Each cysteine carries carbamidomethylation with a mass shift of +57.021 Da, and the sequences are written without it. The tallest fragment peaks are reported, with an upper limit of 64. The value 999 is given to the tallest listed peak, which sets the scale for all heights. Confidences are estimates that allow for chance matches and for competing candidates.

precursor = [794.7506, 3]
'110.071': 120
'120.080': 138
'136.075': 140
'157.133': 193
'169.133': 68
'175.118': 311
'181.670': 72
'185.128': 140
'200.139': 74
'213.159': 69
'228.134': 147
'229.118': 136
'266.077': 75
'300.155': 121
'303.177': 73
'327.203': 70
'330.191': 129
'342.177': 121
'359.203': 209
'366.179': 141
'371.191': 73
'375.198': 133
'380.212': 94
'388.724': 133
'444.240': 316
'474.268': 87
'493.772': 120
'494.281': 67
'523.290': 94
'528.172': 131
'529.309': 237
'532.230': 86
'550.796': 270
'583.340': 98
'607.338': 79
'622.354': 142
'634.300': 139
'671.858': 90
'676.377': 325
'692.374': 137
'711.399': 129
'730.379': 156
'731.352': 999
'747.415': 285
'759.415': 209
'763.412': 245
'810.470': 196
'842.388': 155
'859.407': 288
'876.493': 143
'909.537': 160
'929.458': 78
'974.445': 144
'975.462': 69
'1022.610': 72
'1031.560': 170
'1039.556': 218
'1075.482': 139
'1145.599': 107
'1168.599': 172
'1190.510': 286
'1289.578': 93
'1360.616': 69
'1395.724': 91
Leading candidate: ALGELVQVVLAVDTDQPCVAER
Probability correct: 99%
Modifications: only the fixed ones
Calculated monoisotopic mass: 2381.2261 Da
Cleavages seen: 16 of 21
Stretches of unproven order: A1-L2, G3-E4, L5-V6, T14-D15, A20-E21
Assignments: y6 731.35, y1 175.12, y7 859.41, y10 1190.51, b8 810.47, a2 157.13, b9 909.54, y7-NH3 842.39, internal VQ 228.13, y6^2 366.18, b2 185.13, y5 634.30, y9 1075.48, y3 375.20, b7 711.40, b6 583.34, y11 1289.58, y4 474.27, internal VQ-CO 200.14, b4 371.19, internal VQV 327.20, internal LV 213.16, y12 1360.62
Likely co-fragmented peptide: IDANYEPWTM[Oxidation]LGNLAFGLPSR (3+), giving b2 229.12, b3 300.16, y3 359.20, y5 529.31, y6 676.38, y7 747.42, y10 1031.56

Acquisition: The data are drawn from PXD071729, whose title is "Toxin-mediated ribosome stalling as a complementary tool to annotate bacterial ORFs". The sample was obtained from Mycobacterium tuberculosis H37Rv. Protease used: trypsin. The experiment used Orbitrap Eclipse as its mass spectrometer.